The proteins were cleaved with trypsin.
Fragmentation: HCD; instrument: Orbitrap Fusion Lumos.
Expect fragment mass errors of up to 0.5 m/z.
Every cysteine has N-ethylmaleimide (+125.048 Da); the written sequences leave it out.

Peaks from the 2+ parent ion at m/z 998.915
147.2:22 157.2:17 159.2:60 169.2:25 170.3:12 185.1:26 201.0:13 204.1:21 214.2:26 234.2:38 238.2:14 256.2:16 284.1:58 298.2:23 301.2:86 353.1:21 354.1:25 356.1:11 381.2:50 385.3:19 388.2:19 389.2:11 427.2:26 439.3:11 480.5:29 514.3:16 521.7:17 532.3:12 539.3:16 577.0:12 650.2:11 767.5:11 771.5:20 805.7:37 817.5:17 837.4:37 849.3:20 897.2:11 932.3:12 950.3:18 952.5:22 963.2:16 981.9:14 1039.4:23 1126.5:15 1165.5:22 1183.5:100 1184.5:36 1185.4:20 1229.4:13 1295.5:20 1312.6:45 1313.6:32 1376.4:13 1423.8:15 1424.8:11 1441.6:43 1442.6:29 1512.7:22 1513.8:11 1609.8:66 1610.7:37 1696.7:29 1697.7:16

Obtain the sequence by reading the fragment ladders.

Precursor record: m/z 998.915 | charge 2+ | neutral mass 1995.815 Da.

The y series is read from the C-terminus and starts from water plus a proton (19.018):
y1 147.2: +128.2 = K/Q
y2 234.2: +87.0 = S
y3 381.2: +147.0 = F
y(n) 837.4: +456.2 = possibly C(+125.05) + C(+125.05)
y(n) 952.5: +115.1 = D
y(n) 1039.4: +86.9 = S
y(n) 1126.5: +87.1 = S
y(n) 1183.5: +57.0 = G
y(n) 1312.6: +129.1 = E
y(n) 1441.6: +129.0 = E
y(n) 1512.7: +71.1 = A
y(n) 1609.8: +97.1 = P
y(n) 1696.7: +86.9 = S
Whole peptide (MH+) minus the last y ion: 300.1 = a gap consistent with H + Y, or N + W

The b series is read from the N-terminus and starts from a proton (1.007):
b2 301.2: +300.2 = a gap consistent with H + Y, or N + W
b3 388.2: +87.0 = S

Sequence with mass gaps: [300.2 Da]SPAEEGSSD[456.2 Da]FS(K/Q).

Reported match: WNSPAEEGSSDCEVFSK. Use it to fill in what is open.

300.2 Da is WN, whose residues add up to 300.122.
456.2 Da is C[Nethylmaleimide]EV, whose residues add up to 456.168.
The whole peptide comes to 1995.816 Da, against 1995.815 measured.

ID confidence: 99%
Ion assignments: 147.2 is y1, 234.2 is y2, 284.1 is b2-NH3, 301.2 is b2, 381.2 is y3, 388.2 is b3, 539.3 is b5-NH3, 805.7 is y14²⁺, 837.4 is y6, 952.5 is y7, 1039.4 is y8, 1126.5 is y9, 1165.5 is y10-H2O, 1183.5 is y10, 1184.5 is y10 M+1, 1295.5 is y11-NH3, 1312.6 is y11, 1313.6 is y11 M+1, 1441.6 is y12, 1442.6 is y12 M+1, 1512.7 is y13, 1513.8 is y13 M+1, 1609.8 is y14, 1610.7 is y14 M+1, 1696.7 is y15, 1697.7 is y15 M+1